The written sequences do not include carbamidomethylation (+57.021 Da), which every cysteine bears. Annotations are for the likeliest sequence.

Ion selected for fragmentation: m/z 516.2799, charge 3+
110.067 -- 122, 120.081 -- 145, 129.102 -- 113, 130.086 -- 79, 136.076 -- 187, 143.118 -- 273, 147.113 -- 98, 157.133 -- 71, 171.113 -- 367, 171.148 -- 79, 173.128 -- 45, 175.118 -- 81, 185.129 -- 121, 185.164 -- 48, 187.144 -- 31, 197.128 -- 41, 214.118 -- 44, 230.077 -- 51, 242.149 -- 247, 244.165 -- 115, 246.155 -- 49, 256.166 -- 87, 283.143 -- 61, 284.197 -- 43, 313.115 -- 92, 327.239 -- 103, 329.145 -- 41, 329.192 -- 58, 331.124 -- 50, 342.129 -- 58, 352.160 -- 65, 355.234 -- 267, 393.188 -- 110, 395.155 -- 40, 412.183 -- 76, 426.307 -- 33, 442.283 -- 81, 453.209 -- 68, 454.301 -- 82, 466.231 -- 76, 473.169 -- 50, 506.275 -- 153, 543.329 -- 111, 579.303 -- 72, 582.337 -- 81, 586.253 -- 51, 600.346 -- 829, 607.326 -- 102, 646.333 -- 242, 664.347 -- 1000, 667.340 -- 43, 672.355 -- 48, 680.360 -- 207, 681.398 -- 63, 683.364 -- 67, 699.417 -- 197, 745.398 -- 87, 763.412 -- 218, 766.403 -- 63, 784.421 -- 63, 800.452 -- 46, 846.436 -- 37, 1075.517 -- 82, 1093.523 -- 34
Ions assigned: 175.118 is y1 +R, 246.155 is y2 +A, 393.188 is y3 +M[Oxidation], 506.275 is y4 +L, 607.326 is y5 +T, 664.347 is y6 +G, 763.412 is y7 +V, 1093.523 is y10 +NDT, 171.113 is b2 +VA, 242.149 is b3 +A, 355.234 is b4 +L, 454.301 is b5 +V, 683.364 is b7 +ND, 784.421 is b8 +T, 329.192 is y3-CH4SO, 600.346 is y6-CH4SO, 646.333 is y6-H2O, 699.417 is y7-CH4SO, 745.398 is y7-H2O, 846.436 is y8-H2O, 1075.517 is y10-H2O, 766.403 is b8-H2O, 143.118 is a2, 327.239 is a4, 426.307 is a5, 157.133 is int AL-CO, 185.129 is int AL, 214.118 is int VN, 230.077 is int ND, 256.166 is int AAL, 284.197 is int ALV, 313.115 is int NDT-H2O, 329.145 is int VND, 331.124 is int NDT
Ranking:
* VAALVNDTVGTLM[Oxidation]AR 0.99
Modifications: oxidation on M13 | Calculated mass: 1545.8185 Da | Error: -0.4 ppm | Intensity explained: 69% | Bonds covered: 12 of 14 | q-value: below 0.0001 | Protein: glucokinase (SMACR_01265, A0A8S8ZXR2) | Position in protein: 404-418 | Residues whose order the peaks leave open: V1-A2, N6-D7

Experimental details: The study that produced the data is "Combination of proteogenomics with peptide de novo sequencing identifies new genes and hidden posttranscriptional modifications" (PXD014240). The sample originates from Sordaria macrospora. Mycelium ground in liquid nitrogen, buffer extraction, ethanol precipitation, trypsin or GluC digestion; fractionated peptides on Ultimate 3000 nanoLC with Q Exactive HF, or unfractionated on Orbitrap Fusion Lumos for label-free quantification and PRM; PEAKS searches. Sample conditions: strain: R19027 (wild type); genotype: wild type; genome: PRJNA391581; material: mycelium; time: 7 days; medium: BMM liquid medium; method: trypsin digestion, pH 8. enzyme=trypsin.